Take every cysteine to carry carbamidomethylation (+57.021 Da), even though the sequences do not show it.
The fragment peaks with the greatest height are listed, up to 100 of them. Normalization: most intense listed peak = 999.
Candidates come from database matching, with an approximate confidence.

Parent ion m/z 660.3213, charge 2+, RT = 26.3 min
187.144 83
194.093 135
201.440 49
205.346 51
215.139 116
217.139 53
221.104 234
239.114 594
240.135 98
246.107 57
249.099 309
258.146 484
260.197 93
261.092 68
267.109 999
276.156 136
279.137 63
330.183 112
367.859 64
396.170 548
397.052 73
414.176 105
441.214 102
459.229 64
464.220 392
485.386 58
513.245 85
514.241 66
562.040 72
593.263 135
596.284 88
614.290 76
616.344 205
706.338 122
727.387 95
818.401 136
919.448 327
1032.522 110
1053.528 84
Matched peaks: 187.144 = int TL-CO, 215.139 = int TL, 239.114 = a2+, 249.099 = b2-H2O+, 258.146 = y2-H2O+, 261.092 = int ME, 267.109 = b2+, 276.156 = y2+, 396.170 = b3-H2O+, 414.176 = b3+, 464.220 = y4+, 513.245 = b4+, 593.263 = y5+, 596.284 = b5-H2O+, 614.290 = b5+, 706.338 = y6+, 727.387 = b6+, 1053.528 = y9+
Hits:
  HEFVTLEGMEK	99%
Calculated mass: 1318.6227 Da | Backbone bonds with an ion: 7 of 10 | Residues whose order the peaks leave open: H1-E2, G8-M9, E10-K11

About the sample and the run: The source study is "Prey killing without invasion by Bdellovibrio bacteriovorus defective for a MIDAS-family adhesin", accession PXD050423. Experimental condition: organism: Escherichia coli prey with Bdellovibrio bacteriovorus predator; strain: B. bacteriovorus HD100 Δbd0875 on E. coli S17-1; material: empty bdelloplasts enriched by Percoll gradient; genotype: predator deletion of bd0875 (MIDAS adhesin). The protein sample was treated with trypsin for digestion. Acquisition: HCD on Q Exactive.